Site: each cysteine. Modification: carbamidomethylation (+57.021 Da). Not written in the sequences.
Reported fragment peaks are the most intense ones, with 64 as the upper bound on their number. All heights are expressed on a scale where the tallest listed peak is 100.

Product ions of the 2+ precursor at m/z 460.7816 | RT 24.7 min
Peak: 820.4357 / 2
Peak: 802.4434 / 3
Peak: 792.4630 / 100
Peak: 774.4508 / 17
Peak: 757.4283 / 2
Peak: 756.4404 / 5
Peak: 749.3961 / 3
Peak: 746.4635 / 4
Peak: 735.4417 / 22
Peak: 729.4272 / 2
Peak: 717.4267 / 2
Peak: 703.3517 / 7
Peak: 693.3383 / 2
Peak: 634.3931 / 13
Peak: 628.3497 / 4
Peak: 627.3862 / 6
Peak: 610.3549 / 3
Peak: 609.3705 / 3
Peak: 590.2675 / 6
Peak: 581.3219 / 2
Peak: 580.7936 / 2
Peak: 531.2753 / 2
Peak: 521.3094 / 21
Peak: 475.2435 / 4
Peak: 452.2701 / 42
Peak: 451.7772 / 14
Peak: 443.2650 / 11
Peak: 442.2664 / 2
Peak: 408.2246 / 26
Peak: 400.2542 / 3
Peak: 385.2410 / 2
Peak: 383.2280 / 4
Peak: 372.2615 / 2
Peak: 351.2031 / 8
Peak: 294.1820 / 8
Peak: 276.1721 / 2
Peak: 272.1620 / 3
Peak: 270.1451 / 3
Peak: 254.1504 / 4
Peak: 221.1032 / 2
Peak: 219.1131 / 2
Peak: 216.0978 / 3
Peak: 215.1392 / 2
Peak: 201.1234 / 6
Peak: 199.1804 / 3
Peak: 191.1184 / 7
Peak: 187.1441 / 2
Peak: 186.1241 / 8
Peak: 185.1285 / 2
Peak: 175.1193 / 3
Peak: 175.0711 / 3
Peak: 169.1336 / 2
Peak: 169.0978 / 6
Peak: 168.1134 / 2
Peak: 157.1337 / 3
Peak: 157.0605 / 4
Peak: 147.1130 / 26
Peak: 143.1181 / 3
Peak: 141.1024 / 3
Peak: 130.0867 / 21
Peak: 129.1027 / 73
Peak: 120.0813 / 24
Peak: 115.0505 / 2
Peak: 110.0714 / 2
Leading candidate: KGTLLGGFK, near certain
Mods: none
Calculated monoisotopic mass: 919.5491 Da
Intensity explained: 82%
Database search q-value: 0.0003
Protein match: Alcohol dehydrogenase 8b isoform X1 (adh8b, A0AC58H0Q9)
Protein positions: 315-323
Neutral mass: 919.549 Da
Assignments:
Peak: 820.4357 / 2 [?]
Peak: 802.4434 / 3 [?]
Peak: 792.4630 / 100 [y8+]
Peak: 774.4508 / 17 [b8+]
Peak: 757.4283 / 2 [b8-NH3+]
Peak: 756.4404 / 5 [b8-H2O+]
Peak: 749.3961 / 3 [?]
Peak: 746.4635 / 4 [?]
Peak: 735.4417 / 22 [y7+]
Peak: 729.4272 / 2 [?]
Peak: 717.4267 / 2 [y7-H2O+]
Peak: 703.3517 / 7 [?]
Peak: 693.3383 / 2 [?]
Peak: 634.3931 / 13 [y6+]
Peak: 628.3497 / 4 [?]
Peak: 627.3862 / 6 [b7+]
Peak: 610.3549 / 3 [b7-NH3+]
Peak: 609.3705 / 3 [b7-H2O+]
Peak: 590.2675 / 6 [?]
Peak: 581.3219 / 2 [?]
Peak: 580.7936 / 2 [?]
Peak: 531.2753 / 2 [?]
Peak: 521.3094 / 21 [y5+]
Peak: 475.2435 / 4 [?]
Peak: 452.2701 / 42 [prec-NH3++]
Peak: 451.7772 / 14 [prec-H2O++]
Peak: 443.2650 / 11 [?]
Peak: 442.2664 / 2 [?]
Peak: 408.2246 / 26 [y4+]
Peak: 400.2542 / 3 [b4+]
Peak: 385.2410 / 2 [?]
Peak: 383.2280 / 4 [b4-NH3+]
Peak: 372.2615 / 2 [a4+]
Peak: 351.2031 / 8 [y3+]
Peak: 294.1820 / 8 [y2+]
Peak: 276.1721 / 2 [y2-H2O+]
Peak: 272.1620 / 3 [GTL internal]
Peak: 270.1451 / 3 [b3-NH3+]
Peak: 254.1504 / 4 [GTL-H2O internal]
Peak: 221.1032 / 2 [?]
Peak: 219.1131 / 2 [?]
Peak: 216.0978 / 3 [?]
Peak: 215.1392 / 2 [TL internal]
Peak: 201.1234 / 6 [?]
Peak: 199.1804 / 3 [?]
Peak: 191.1184 / 7 [?]
Peak: 187.1441 / 2 [TL-CO internal]
Peak: 186.1241 / 8 [b2+]
Peak: 185.1285 / 2 [?]
Peak: 175.1193 / 3 [?]
Peak: 175.0711 / 3 [?]
Peak: 169.1336 / 2 [?]
Peak: 169.0978 / 6 [b2-NH3+]
Peak: 168.1134 / 2 [b2-H2O+]
Peak: 157.1337 / 3 [?]
Peak: 157.0605 / 4 [?]
Peak: 147.1130 / 26 [y1+]
Peak: 143.1181 / 3 [?]
Peak: 141.1024 / 3 [?]
Peak: 130.0867 / 21 [y1-NH3+]
Peak: 129.1027 / 73 [y1-H2O+]
Peak: 120.0813 / 24 [imm(F)]
Peak: 115.0505 / 2 [GG internal]
Peak: 110.0714 / 2 [?]

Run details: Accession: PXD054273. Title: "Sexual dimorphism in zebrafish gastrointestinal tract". Sampled organism(s): Danio rerio. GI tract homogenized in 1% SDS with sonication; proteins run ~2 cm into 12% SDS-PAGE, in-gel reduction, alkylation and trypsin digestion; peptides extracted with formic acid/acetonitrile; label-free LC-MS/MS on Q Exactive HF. The digesting enzyme was trypsin. Mass spectrometer Q Exactive HF, fragmentation HCD.